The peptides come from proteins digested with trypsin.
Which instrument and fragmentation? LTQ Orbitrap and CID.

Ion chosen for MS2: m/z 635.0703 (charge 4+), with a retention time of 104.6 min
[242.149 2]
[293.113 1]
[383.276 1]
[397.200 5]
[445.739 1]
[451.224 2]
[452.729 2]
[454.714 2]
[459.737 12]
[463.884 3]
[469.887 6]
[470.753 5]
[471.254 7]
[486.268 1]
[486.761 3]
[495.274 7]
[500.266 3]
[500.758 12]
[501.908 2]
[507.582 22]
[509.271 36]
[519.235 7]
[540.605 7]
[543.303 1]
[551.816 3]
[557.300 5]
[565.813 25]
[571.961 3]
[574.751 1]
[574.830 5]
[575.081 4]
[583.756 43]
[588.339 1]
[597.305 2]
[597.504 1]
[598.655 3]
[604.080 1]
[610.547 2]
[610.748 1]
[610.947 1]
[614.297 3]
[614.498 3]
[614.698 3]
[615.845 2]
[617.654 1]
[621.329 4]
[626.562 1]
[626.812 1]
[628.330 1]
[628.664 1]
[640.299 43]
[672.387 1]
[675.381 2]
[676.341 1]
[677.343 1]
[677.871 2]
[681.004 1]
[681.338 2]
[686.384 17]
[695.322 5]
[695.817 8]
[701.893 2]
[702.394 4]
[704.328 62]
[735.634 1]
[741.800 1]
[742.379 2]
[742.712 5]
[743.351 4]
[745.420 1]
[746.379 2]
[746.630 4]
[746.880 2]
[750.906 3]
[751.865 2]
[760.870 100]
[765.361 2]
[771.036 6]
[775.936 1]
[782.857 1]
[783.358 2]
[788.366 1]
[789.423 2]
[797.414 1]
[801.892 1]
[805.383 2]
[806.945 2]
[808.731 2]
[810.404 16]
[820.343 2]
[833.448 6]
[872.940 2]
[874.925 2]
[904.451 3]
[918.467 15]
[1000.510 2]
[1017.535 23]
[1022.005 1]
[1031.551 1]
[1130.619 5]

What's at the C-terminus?
R = arginine.

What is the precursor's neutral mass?
Computed: 2536.252 Da. Method: (m/z − 1.00728) × 4.

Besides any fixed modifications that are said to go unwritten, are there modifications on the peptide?
No modification to report.

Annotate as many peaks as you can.
760.87: y12^2+, 704.33: y11^2+, 583.76: y9^2+, 640.30: y10^2+, 509.27: b8^2+, 565.81: b9^2+, 1017.54: b8, 507.58: y12^3+, 686.38: b11^2+, 810.40: y13^2+, 918.47: b7, 459.74: b7^2+, 500.76: b8-NH3^2+, 695.82: y11-NH3^2+, 540.61: y13^3+, 519.24: y8^2+, 771.04: y18^3+, 469.89: y11^3+, 397.20: y6^2+, 1130.62: b9, 695.32: y11-H2O^2+, 557.30: b9-NH3^2+, 621.33: b10-NH3^2+, 750.91: b12^2+, 500.27: b8-H2O^2+, 1000.51: b8-NH3, 872.94: b14^2+, 675.38: b5, 677.87: b11-NH3^2+, 454.71: y7^2+, 789.42: b6, 451.22: b7-NH3^2+, 874.93: y14^2+, 808.73: y19^3+, 751.87: y12-H2O^2+, 242.15: LQ internal, 574.75: y9-H2O^2+, 677.34: b16^3+, 293.11: YE internal, 383.28: b3, 801.89: y13-NH3^2+

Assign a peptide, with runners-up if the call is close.
ILRYENEVLQLEEDERFEGR (99%)

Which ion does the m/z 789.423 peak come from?
m/z 789.423 = b6; the first 6 residues (ILRYEN), charge 1+.